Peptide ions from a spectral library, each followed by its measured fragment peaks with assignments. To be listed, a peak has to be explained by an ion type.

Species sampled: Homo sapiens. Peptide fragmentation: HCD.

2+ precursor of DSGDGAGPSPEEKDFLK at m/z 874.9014
129.102 0.241 [y1-H2O+]
130.086 0.119 [y1-NH3+]
147.113 0.426 [y1+]
185.056 0.052 [b2-H2O+]
203.066 0.052 [b2+]
242.077 0.063 [b3-H2O+]
242.113 0.064 [int. GPS]
244.091 0.055 [int. DGA]
260.088 0.070 [b3+]
260.197 0.234 [y2+]
407.264 0.341 [y3+]
485.162 0.283 [b6-H2O+]
503.175 0.380 [b6+]
522.293 0.220 [y4+]
542.180 0.108 [b7-H2O+]
560.194 0.202 [b7+]
595.307 0.221 [y10++]
650.387 0.110 [y5+]
687.846 0.600 [y13++]
688.344 0.649 [y13++ 13C]
773.871 0.233 [y15++]
779.428 0.242 [y6+]
817.389 0.451 [y16++]
865.897 0.335 [prec-H2O++]
866.395 0.462 [prec-NH3++]
1005.528 0.885 [y8+]
1092.553 0.205 [y9+]
1189.609 0.730 [y10+]
1246.632 1.000 [y11+]
1342.534 0.209 [b14+]
1602.673 0.118 [b16+]
Estimated probability: 99%

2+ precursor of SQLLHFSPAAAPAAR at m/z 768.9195
110.072 0.105 [imm. H]
175.118 0.066 [y1+]
216.097 0.599 [b2+]
311.168 0.069 [b3-H2O+]
329.183 0.604 [b3+]
364.233 0.071 [int. LLH]
398.221 0.063 [int. LHF]
414.241 0.068 [y4+]
442.266 0.086 [b4+]
548.291 0.494 [y11++]
551.329 0.131 [a5+]
579.323 0.269 [b5+]
661.373 0.086 [y13++]
724.412 0.482 [y8+]
726.391 0.364 [b6+]
811.440 1.000 [y9+]
813.430 0.143 [b7+]
958.513 0.975 [y10+]
1095.569 0.809 [y11+]
1123.586 0.124 [b11+]
1208.649 0.116 [y12+]
Estimated probability: 99%

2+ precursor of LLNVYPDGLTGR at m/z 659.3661
136.077 0.050 [imm. Y]
175.120 0.024 [y1+]
186.125 0.154 [int. NV-CO]
199.182 0.221 [a2+]
214.120 0.100 [int. NV]
227.177 0.170 [b2+]
228.136 0.062 [int. LN]
327.205 0.067 [int. LNV]
341.221 0.345 [b3+]
358.193 0.034 [y7++]
377.185 0.073 [int. NVY]
412.295 0.108 [a4+]
439.726 0.047 [y8++]
440.291 0.089 [b4+]
490.270 0.037 [int. LNVY]
503.298 0.349 [y5+]
575.362 0.019 [a5+]
601.296 0.017 [y6-NH3+]
603.353 0.022 [b5+]
618.326 0.050 [y6+]
698.354 0.029 [y7-NH3+]
715.379 1.000 [y7+]
878.444 0.627 [y8+]
977.513 0.171 [y9+]
1091.558 0.261 [y10+]
Estimated probability: 99%

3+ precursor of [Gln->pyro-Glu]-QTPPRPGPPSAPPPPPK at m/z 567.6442
129.103 0.101 [y1-H2O+]
147.113 0.080 [y1+]
155.082 0.188 [int. PG]
185.093 0.099 [a2+]
195.114 0.081 [int. PP]
244.166 0.131 [y2+]
292.131 0.145 [b3-H2O+]
310.140 0.118 [b3+]
316.693 0.375 [y6++]
323.208 0.079 [y3-H2O+]
341.219 0.306 [y3+]
438.273 0.762 [y4+]
492.781 0.086 [y10++]
496.947 0.168 [y15+++]
497.285 0.256 [y15+++ 13C]
505.290 0.085 [int. PPRPG]
535.326 0.515 [y5+]
563.294 0.640 [b5+]
632.379 1.000 [y6+]
687.392 0.092 [y14-H2O++]
696.397 0.147 [y14++]
717.370 0.926 [b7+]
790.446 0.153 [y8+]
869.488 0.094 [y9-H2O+]
887.500 0.249 [y9+]
980.504 0.176 [b10-H2O+]
998.505 0.087 [b10+]
1069.547 0.325 [b11+]
Estimated probability: 99%

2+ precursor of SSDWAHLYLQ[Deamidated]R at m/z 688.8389
110.073 0.167 [imm. H]
136.077 0.036 [imm. Y]
147.078 0.058 [a2+]
157.062 0.060 [b2-H2O+]
158.094 0.033 [y1-NH3+]
159.093 0.526 [imm. W]
175.073 0.060 [b2+]
175.121 0.335 [y1+]
209.105 0.072 [int. AH]
223.158 0.047 [int. HL-CO]
251.153 0.091 [int. HL]
258.127 0.030 [int. WA]
272.090 0.171 [b3-H2O+]
274.121 0.086 [int. DW-CO]
287.137 0.034 [y2-NH3+]
290.101 0.217 [b3+]
302.116 0.074 [int. DW]
304.164 0.083 [y2+]
322.190 0.045 [int. AHL]
373.154 0.027 [int. DWA]
395.186 0.049 [int. WAH]
400.222 0.030 [y3-NH3+]
415.733 0.406 [y6++]
417.249 0.158 [y3+]
448.187 0.160 [a4+]
451.252 0.125 [y7++]
476.181 0.107 [b4+]
519.225 0.052 [a5+]
529.208 0.053 [b5-H2O+]
535.781 0.061 [y8-NH3++]
544.294 0.229 [y8++]
547.220 0.152 [b5+]
580.315 0.598 [y4+]
601.807 0.164 [y9++]
666.267 0.059 [b6-H2O+]
679.838 0.110 [prec-H2O++]
684.280 0.194 [b6+]
693.400 0.700 [y5+]
769.370 0.047 [a7+]
797.364 0.144 [b7+]
813.435 0.040 [y6-NH3+]
830.460 1.000 [y6+]
901.498 0.687 [y7+]
960.429 0.068 [b8+]
1073.515 0.037 [b9+]
1087.579 0.118 [y8+]
Estimated probability: 99%